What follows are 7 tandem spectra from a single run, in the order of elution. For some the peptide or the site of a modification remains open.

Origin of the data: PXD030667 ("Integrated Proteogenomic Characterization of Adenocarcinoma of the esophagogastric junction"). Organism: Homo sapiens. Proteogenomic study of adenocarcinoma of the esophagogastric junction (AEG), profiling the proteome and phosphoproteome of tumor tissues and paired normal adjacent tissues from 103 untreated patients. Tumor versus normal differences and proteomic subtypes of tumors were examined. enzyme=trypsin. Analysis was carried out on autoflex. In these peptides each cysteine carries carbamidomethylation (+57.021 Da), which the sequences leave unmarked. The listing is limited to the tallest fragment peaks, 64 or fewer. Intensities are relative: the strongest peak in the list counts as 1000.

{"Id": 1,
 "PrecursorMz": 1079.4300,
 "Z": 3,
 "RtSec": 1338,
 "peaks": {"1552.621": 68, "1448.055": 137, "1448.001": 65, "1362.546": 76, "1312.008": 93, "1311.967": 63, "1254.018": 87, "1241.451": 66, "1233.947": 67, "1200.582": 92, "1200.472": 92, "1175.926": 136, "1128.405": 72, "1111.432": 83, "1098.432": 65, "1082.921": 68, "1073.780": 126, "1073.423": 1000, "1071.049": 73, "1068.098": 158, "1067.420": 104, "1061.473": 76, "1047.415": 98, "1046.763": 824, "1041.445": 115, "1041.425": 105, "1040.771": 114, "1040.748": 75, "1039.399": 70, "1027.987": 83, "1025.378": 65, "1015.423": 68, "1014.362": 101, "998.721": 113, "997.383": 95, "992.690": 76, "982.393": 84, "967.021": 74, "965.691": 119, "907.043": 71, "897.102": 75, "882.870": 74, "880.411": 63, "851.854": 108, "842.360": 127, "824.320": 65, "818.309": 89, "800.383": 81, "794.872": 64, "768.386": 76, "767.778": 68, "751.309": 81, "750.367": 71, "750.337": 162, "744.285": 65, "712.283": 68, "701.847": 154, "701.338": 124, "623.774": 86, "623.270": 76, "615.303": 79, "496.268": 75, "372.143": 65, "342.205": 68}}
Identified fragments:
y4	496.268
y11²⁺	623.270
y16²⁺	851.854
y27²⁺	1448.055
b3 +ELV	342.205
b6 +GDT	615.303
b21²⁺	1111.432
y14-NH3²⁺	751.309
b18-H3PO4²⁺	882.870
prec-H3PO4³⁺	1046.763
prec-H2O³⁺	1073.423
prec-NH3³⁺	1073.780
y11²⁺ M+1	623.774
Putative peptide: ELVGDTGS[Phospho]QEGDHEPSGSETEEDTSSSPHR
How sure: 35%
Runners-up: ELVGDTGSQEGDHEPSGS[Phospho]ETEEDTSSSPHR (15%); ELVGDTGSQEGDHEPS[Phospho]GSETEEDTSSSPHR (15%); ELVGDTGSQEGDHEPSGSETEEDTS[Phospho]SSPHR (5%); something else (30%)

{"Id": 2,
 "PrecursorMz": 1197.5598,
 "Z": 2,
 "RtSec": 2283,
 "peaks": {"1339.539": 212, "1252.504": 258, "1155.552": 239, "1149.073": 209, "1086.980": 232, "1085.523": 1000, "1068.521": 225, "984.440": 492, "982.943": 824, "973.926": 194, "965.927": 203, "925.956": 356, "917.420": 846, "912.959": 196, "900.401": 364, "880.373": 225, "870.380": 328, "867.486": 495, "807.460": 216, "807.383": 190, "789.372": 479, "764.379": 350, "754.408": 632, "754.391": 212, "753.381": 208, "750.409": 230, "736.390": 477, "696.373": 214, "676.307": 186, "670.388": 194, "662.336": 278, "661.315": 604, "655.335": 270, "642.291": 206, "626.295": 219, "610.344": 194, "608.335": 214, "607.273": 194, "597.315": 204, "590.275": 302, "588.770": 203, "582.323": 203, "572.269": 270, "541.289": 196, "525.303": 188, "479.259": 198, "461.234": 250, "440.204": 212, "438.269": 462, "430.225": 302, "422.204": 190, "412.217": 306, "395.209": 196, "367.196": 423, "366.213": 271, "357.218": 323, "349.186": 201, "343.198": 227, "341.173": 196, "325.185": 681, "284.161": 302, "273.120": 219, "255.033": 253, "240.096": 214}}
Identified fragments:
y4	461.234
y5 +E	590.275
y6 +A	661.315
y7 +Q	789.372
y8 +Q	917.420
y10 +PA	1085.523
y11 +S[Phospho]	1252.504
y12 +S	1339.539
y16²⁺	870.380
y18²⁺ +PQ	982.943
b5	430.225
b7 +PQ	655.335
b8 +V	754.408
b9 +L	867.486
y5-H2O	572.269
y8-NH3	900.401
y18-H2O²⁺	973.926
b4-H2O	341.173
b5-H2O	412.217
b8-H2O	736.390
int(SS[Phospho])	255.033
int(PQV)	325.185
int(PQVL)	438.269
Putative peptide: LGSTAPQVLSTSS[Phospho]PAQQAENEAK
How sure: 85%
Runners-up: LGSTAPQVLSTS[Phospho]SPAQQAENEAK (5%)

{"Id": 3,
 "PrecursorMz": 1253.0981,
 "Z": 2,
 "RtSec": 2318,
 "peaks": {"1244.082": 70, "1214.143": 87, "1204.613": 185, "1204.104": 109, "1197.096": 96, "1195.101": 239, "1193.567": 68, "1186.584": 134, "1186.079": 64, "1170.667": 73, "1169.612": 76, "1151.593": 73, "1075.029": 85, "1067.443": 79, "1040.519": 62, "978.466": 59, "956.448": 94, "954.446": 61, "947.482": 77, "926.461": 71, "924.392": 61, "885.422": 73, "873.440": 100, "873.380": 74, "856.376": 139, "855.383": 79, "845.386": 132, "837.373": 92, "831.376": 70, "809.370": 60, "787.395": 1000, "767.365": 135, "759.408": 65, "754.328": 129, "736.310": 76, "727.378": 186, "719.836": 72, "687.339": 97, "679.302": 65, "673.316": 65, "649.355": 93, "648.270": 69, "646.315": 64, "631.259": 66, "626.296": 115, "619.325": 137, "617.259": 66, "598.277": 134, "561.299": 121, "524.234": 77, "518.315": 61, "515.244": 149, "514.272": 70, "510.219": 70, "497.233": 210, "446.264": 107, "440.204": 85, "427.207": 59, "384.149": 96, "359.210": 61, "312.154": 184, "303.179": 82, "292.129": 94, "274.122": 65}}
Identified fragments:
y4	446.264
y5 +D	561.299
y7 +PE	787.395
y14²⁺	767.365
b6	515.244
b10	873.380
y6-NH3	673.316
y11-NH3	1151.593
y12-H3PO4²⁺	619.325
b3-H2O	312.154
b6-H2O	497.233
b9-H2O	754.328
b10-H2O	855.383
b11-H2O	954.446
prec-H3PO4²⁺	1204.104
prec-H2O²⁺	1244.082
int(PTS[Phospho]PGK)	648.270
prec-H3PO4²⁺ M+1	1204.613
Putative peptide: ELSGGAEAGTVPTS[Phospho]PGKVPEDSLAR
How sure: 80%
Runners-up: ELSGGAEAGTVPT[Phospho]SPGKVPEDSLAR (10%)

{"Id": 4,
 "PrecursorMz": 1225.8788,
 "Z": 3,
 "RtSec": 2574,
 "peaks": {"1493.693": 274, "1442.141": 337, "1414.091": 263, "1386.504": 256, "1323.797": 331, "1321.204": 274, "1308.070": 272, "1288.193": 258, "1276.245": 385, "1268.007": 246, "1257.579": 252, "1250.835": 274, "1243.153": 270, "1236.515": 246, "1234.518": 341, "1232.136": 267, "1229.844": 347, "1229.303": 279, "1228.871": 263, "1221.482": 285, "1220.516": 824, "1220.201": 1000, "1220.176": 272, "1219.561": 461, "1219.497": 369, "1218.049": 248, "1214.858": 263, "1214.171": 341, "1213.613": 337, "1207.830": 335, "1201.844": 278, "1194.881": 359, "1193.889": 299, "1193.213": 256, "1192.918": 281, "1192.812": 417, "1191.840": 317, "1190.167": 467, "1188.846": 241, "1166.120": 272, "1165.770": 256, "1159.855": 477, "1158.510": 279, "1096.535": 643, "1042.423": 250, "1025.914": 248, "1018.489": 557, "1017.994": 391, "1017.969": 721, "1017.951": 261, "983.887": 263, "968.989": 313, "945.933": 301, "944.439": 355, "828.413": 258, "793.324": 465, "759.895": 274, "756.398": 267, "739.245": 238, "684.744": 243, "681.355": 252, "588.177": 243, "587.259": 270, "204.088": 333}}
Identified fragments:
y7	828.413
y17²⁺	944.439
y27²⁺	1442.141
b7	793.324
y29-H3PO4²⁺	1493.693
prec-H3PO4³⁺	1193.213
prec-NH3³⁺	1220.201
Putative peptide: DSFIENSSSNCTSGSSKPNSPSIS[Phospho]PSILSNTEHK
How sure: 30%
Runners-up: DSFIENSSSNCTSGSSKPNS[Phospho]PSISPSILSNTEHK (10%); DSFIENSSSNCTSGSSKPNSPSISPS[Phospho]ILSNTEHK (5%); S[Phospho]QDGDTAACSLIQARLPLLLSCCCGDDESVRK (5%); something else (50%)

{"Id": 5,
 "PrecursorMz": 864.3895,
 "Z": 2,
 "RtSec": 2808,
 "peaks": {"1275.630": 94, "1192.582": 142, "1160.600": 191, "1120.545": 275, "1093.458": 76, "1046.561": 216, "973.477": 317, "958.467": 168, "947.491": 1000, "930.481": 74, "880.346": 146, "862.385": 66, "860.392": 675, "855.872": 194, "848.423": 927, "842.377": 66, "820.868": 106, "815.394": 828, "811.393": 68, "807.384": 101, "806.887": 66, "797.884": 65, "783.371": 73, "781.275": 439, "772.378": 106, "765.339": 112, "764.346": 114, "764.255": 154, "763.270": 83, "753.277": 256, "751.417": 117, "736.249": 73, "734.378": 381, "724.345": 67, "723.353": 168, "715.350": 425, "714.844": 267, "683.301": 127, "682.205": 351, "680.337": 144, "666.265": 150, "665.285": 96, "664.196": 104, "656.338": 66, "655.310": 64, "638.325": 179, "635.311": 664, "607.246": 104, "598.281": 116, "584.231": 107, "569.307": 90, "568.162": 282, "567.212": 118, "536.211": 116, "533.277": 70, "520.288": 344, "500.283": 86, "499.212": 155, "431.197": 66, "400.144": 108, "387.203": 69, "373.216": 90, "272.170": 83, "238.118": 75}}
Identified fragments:
y2 +PR	272.170
y3 +T	373.216
y4 +F	520.288
y5 +D	635.311
y6 +V	734.378
y7 +N	848.423
y8 +V	947.491
y9 +V	1046.561
y10 +N	1160.600
y11 +D	1275.630
y11²⁺	638.325
y14²⁺ +PS[Phospho]T	820.868
b5	568.162
b6 +N	682.205
b7 +V	781.275
b8 +V	880.346
b10 +NV	1093.458
y12-NH3²⁺	680.337
y13-H3PO4²⁺	723.353
b6-H3PO4	584.231
b6-H2O	664.196
b7-H3PO4	683.301
b7-H2O	763.270
b7-NH3	764.255
a7	753.277
prec-H3PO4²⁺	815.394
prec-NH3²⁺	855.872
Putative peptide: SPS[Phospho]TDNVVNVDFTPR
How sure: 55%
Runners-up: SPST[Phospho]DNVVNVDFTPR (35%)

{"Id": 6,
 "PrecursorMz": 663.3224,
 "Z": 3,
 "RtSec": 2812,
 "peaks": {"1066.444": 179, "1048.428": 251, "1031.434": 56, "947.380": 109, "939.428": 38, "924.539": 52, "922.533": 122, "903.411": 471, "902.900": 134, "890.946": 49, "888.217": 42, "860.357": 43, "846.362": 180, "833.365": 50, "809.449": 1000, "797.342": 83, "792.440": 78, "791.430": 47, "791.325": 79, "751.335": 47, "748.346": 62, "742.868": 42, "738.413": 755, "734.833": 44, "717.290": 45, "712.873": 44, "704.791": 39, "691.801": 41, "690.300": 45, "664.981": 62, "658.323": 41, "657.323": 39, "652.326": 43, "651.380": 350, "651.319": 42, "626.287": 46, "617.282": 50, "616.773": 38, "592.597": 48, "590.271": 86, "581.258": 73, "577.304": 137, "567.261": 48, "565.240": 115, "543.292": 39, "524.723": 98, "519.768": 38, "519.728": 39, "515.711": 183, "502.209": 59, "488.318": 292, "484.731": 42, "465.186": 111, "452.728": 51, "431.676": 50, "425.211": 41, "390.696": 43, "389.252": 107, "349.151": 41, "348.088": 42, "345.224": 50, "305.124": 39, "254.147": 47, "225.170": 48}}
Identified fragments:
y3 +TLR	389.252
y4 +V	488.318
y5 +Y	651.380
y6 +S	738.413
y7 +A	809.449
y8 +I	922.533
b5	565.240
b7 +PE	791.325
b10 +SST	1066.444
b11²⁺ +I	590.271
y7-H2O	791.430
b8-H2O	860.357
b8-H3PO4²⁺	390.696
b9-H2O	947.380
b10-H2O	1048.428
b10-H3PO4²⁺	484.731
b10-H2O²⁺	524.723
b11-H2O²⁺	581.258
b12-H2O²⁺	616.773
prec-H2O³⁺	657.323
Putative peptide: AKS[Phospho]PTPESSTIASYVTLR
How sure: 70%
Runners-up: AKSPT[Phospho]PESSTIASYVTLR (30%)

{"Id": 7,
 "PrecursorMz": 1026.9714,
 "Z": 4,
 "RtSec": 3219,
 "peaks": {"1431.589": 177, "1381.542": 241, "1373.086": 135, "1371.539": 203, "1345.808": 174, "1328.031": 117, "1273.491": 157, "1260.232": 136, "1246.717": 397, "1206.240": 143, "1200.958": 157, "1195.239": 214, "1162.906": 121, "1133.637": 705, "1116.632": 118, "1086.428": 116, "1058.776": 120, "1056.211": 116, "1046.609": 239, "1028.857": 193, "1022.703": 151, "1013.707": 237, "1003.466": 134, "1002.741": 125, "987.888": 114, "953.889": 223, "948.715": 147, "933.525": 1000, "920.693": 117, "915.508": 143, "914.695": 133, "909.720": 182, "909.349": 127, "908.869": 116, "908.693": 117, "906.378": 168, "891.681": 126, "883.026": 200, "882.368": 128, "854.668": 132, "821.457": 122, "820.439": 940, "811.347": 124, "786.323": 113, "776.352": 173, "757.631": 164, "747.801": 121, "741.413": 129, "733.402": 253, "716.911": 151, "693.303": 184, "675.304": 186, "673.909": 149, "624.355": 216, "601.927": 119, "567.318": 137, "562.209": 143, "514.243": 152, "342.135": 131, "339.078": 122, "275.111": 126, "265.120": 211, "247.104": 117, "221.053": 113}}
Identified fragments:
y6	733.402
y7 +S	820.439
y8 +L	933.525
y9 +L	1046.609
y10 +S	1133.637
y10²⁺	567.318
y11 +I	1246.717
y12 +V	1345.808
y13²⁺ +S	716.911
b6	693.303
b21²⁺	1200.958
b24³⁺ +SGQ	891.681
b25³⁺ +S	920.693
y8-H2O	915.508
b5-H2O	562.209
b6-H2O	675.304
b7-H2O	776.352
b18-H3PO4²⁺	987.888
b24-H2O²⁺	1328.031
b25-H2O²⁺	1371.539
a2	265.120
prec-NH3⁴⁺	1022.703
Putative peptide: EYTEGLTEAKEDDDGDHS[Phospho]SLQSGQSVISLLSSEELKK
How sure: 45%
Runners-up: EYT[Phospho]EGLTEAKEDDDGDHSSLQSGQSVISLLSSEELKK (15%); EYTEGLTEAKEDDDGDHSS[Phospho]LQSGQSVISLLSSEELKK (10%); EYTEGLT[Phospho]EAKEDDDGDHSSLQSGQSVISLLSSEELKK (10%); something else (20%)